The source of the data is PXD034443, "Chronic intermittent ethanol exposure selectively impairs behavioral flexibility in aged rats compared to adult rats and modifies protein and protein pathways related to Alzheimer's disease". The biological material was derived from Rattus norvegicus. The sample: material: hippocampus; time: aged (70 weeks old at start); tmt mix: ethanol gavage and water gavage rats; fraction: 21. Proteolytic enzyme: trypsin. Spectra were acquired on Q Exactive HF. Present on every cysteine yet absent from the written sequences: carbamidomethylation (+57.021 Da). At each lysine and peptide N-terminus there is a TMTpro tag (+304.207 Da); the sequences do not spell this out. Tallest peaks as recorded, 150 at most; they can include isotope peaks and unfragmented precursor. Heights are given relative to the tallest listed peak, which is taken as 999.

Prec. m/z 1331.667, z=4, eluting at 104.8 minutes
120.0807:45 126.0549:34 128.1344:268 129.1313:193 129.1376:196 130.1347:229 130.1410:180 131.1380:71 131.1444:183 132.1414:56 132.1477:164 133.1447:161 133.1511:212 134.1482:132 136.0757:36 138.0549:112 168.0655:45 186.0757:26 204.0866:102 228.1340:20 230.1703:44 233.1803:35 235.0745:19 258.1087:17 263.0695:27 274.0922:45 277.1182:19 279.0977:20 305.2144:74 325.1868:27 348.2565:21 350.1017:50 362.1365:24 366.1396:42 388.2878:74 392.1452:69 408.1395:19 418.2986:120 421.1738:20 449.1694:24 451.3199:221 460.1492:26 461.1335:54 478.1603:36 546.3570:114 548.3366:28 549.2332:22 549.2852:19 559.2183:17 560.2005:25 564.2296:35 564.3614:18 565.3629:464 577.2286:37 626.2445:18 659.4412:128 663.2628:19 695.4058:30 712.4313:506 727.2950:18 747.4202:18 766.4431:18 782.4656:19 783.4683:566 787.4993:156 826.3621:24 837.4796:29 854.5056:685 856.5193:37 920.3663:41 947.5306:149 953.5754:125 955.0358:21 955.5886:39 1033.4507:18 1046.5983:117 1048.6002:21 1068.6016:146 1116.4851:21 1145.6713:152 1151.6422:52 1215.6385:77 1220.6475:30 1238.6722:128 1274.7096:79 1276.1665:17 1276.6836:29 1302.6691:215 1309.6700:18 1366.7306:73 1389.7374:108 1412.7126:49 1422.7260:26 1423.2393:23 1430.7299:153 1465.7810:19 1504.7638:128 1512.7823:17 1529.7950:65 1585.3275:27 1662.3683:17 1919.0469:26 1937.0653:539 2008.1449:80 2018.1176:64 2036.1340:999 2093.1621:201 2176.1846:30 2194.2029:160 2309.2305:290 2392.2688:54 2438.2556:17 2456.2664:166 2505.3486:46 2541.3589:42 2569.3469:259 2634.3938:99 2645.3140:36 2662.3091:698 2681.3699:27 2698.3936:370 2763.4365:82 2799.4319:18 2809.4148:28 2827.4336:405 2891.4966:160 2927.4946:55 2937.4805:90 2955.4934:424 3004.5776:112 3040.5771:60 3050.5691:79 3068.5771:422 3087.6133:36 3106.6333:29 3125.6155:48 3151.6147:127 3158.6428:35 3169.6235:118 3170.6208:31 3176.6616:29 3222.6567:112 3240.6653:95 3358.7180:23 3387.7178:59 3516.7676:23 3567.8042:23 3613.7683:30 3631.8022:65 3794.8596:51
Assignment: LQIQCVVEDDKVGTDM[Oxidation]LEEQITAFEDYVQSM[Oxidation]DVAAFNK 0.99
Molecular formula: C213[13C]21H371N49[15N]6O78S3
Calculated monoisotopic mass: 5322.6444 Da
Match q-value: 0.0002
Neutral mass: 5322.639 Da
Stretches of unproven order: none
Peak identities:
- b12, 2036.1340
- y5, 854.5056
- y4, 783.4683
- b11, 1937.0653
- y3, 712.4313
- y2, 565.3629
- b20, 2955.4934
- b21, 3068.5771
- b19, 2827.4336
- b18, 2698.3936
- b15, 2309.2305
- reporter, 128.1344
- b17, 2569.3469
- reporter, 130.1347
- y1, 451.3199
- y9, 1302.6691
- reporter, 133.1511
- b13, 2093.1621
- reporter, 129.1376
- reporter, 129.1313
- reporter, 131.1444
- reporter, 130.1410
- b16, 2456.2664
- reporter, 132.1477
- reporter, 133.1447
- b14, 2194.2029
- b20-CH4SO, 2891.4966
- b4, 787.4993
- y10, 1430.7299
- b7, 1145.6713
- b5, 947.5306
- y7, 1068.6016
- reporter, 134.1482
- b3, 659.4412
- b10, 1504.7638
- y9-CH4SO, 1238.6722
- b22-H2O, 3151.6147
- y6, 953.5754
- b1, 418.2986
- b22, 3169.6235
- b6, 1046.5983
- b2, 546.3570
- b21-CH4SO, 3004.5776
- b23-H2O, 3222.6567
- b9, 1389.7374
- b18-CH4SO, 2634.3938
- b23, 3240.6653
- b20-H2O, 2937.4805
- b19-CH4SO, 2763.4365
- a12, 2008.1449
- b8, 1274.7096
- b21-H2O, 3050.5691
- y8, 1215.6385
- cleaved tag, 305.2144
- y10-CH4SO, 1366.7306
- reporter, 131.1380
- int FED, 392.1452
- b26, 3631.8022
- y11, 1529.7950
- b12-H2O, 2018.1176
- a21, 3040.5771
- b24, 3387.7178
- reporter, 132.1414
- a20, 2927.4946
- b16-CH4SO, 2392.2688
- y8-CH4SO, 1151.6422
- b27, 3794.8596
- int SM[Oxidation]D, 350.1017
- y10-H2O, 1412.7126
- b17-CH4SO, 2505.3486
- F immonium, 120.0807
- a17, 2541.3589
- int QSM[Oxidation]D, 478.1603
- Y immonium, 136.0757
- b22 iso1, 3170.6208
- b26-H2O, 3613.7683
- b14-H2O, 2176.1846
- y3-NH3, 695.4058
- y5-NH3, 837.4796
- b23-CH4SO, 3176.6616
- y2-NH3, 548.3366
- b19-H2O, 2809.4148
- int DM[Oxidation], 263.0695
- b22++, 1585.3275
- b11-H2O, 1919.0469
- int M[Oxidation]DV, 362.1365
- int SM[Oxidation]DV, 449.1694
- b26-CH4SO, 3567.8042
- b25, 3516.7676
- int VQ, 228.1340
- int DY, 279.0977
- int SM[Oxidation], 235.0745
- int FE, 277.1182
- int EDY, 408.1395
- y4-NH3, 766.4431
- a19, 2799.4319
- y11-NH3, 1512.7823
- b17-H2O++, 1276.1665
- int EQ, 258.1087